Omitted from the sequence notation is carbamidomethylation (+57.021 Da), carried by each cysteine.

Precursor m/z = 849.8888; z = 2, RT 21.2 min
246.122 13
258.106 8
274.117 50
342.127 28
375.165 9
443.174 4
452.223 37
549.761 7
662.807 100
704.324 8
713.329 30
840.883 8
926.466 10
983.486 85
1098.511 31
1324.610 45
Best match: SWTPEN[+0.9840]GPEGGRPGEK [90%]
Precursor error: -0.9 ppm; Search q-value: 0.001; Order not fixed by the main ion series: S1-W2, P4-E5, P8-K16
Peak annotations: a2 at 246.122; b2 at 274.117; internal PEN[+0.9840] at 342.127; b3 at 375.165; internal TPEN[+0.9840] at 443.174; y11 2+ at 549.761; y13 2+ at 662.807; y14-H2O 2+ at 704.324; y14 2+ at 713.329; precursor-H2O 2+ at 840.883; y9 at 926.466; y10 at 983.486; y11 at 1098.511; y13 at 1324.610

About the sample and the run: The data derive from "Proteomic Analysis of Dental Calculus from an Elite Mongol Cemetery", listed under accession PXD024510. Shotgun palaeoproteomics of ancient human dental calculus from Mongol-era elite individuals in permafrost burials was used to detect dietary proteins, especially milk proteins from yak, horse, cattle and sheep/goat. Calculus from 11 adult individuals was analysed, one run per individual, with no experimental groups. Conditions of this sample: organism: Homo sapiens; material: dental calculus (archaeological); extract: SP3 protein extraction, trypsin digest. The peptides come from proteins digested with trypsin.